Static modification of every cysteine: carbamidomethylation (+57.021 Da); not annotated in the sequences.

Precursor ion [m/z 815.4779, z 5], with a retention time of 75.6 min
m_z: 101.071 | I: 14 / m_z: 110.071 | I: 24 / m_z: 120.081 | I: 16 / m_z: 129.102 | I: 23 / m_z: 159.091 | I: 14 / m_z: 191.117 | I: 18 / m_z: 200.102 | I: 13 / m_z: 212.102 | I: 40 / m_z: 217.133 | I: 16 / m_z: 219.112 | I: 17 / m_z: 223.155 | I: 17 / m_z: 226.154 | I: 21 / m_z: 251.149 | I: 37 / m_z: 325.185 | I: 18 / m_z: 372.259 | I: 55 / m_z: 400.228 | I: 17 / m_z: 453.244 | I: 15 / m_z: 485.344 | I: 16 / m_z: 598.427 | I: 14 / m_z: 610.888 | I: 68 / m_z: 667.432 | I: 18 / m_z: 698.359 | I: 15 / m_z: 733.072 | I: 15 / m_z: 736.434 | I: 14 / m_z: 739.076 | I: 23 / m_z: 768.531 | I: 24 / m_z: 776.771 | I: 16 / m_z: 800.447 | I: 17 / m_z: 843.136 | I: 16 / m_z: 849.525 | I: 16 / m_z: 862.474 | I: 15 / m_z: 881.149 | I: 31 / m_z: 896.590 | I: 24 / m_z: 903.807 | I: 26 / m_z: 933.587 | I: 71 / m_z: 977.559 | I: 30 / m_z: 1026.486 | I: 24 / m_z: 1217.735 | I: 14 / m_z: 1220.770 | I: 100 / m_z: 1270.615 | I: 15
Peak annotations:
101.071	Imm-Q
110.071	Imm-H
129.102	y1-H2O
200.102	internal AQ
212.102	internal PN
223.155	a2
226.154	internal PK
251.149	b2
325.185	internal LPN
372.259	y3
453.244	internal PNIQ
485.344	y4
598.427	y5
610.888	y11++
667.432	y12++
739.076	b20+++
768.531	y7
776.771	b21+++
800.447	b22+++
843.136	b23+++
881.149	b25+++
896.590	y8
1220.770	y11
Proposed peptide: HLQLAIRNDEELNKLLGGVTIAQGGVLPNIQAVLLPKK
Posterior probability: 90%
Other candidates: none in contention
PTMs: none
Molecular formula: C183H314N52O52
Calculated mass: 4072.3525 Da
Observed mass: 4072.353 Da
Order taken from the database: H1-L2, Q3-T20, P28-I30, A32-V33, P36-K38

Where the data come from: The sample analysed here came from Homo sapiens. Protein digestion was performed with trypsin. Fragmented using HCD.